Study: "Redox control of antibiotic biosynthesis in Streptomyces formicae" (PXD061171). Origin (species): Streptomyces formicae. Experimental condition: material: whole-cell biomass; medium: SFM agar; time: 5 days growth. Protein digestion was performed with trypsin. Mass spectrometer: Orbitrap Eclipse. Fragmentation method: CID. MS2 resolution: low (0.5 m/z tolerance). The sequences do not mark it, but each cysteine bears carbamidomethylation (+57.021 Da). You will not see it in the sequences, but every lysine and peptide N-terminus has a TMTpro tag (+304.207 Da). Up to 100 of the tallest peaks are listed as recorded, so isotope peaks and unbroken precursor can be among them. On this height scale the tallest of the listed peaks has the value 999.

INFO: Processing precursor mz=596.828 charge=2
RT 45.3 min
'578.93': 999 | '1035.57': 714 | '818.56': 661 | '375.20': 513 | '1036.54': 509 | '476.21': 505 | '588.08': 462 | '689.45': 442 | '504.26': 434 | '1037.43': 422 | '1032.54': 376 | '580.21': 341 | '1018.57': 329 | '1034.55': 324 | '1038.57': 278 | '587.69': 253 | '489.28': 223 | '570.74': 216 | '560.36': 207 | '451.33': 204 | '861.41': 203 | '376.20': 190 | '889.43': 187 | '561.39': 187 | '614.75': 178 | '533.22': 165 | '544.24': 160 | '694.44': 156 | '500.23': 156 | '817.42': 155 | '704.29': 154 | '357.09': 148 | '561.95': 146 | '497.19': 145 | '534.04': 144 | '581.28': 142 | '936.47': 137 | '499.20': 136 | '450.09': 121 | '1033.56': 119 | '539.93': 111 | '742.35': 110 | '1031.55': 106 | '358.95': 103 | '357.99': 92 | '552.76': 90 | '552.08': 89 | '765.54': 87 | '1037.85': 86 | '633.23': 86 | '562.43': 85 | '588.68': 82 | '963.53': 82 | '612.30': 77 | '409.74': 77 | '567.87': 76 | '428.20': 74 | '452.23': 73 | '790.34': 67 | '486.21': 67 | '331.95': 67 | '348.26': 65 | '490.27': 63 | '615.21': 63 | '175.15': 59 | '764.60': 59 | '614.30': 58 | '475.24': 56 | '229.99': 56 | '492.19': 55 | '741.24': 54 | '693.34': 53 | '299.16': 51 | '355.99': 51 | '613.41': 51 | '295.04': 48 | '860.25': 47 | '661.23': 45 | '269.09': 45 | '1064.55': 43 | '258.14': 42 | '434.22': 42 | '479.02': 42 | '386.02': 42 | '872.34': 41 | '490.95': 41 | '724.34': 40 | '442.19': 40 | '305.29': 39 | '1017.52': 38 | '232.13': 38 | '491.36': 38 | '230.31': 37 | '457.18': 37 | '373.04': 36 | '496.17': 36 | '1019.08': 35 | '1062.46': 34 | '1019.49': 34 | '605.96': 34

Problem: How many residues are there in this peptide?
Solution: Number of residues: 8.

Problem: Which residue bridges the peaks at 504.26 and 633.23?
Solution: The gap comes to 128.97. The residue that fits is glutamate (E), residue mass 129.04.

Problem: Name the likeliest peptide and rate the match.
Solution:
- AIAEEAER, probability 99%

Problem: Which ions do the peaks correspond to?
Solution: 175.15 (y1), 348.26 (a1), 375.20 (y3), 486.21 (y4-H2O), 489.28 (b2), 490.27 (b2 isotope), 504.26 (y4), 560.36 (b3), 588.08 (prec-H2O++), 615.21 (y5-H2O), 633.23 (y5), 689.45 (b4), 704.29 (y6), 817.42 (y7), 818.56 (b5), 889.43 (b6), 1018.57 (b7)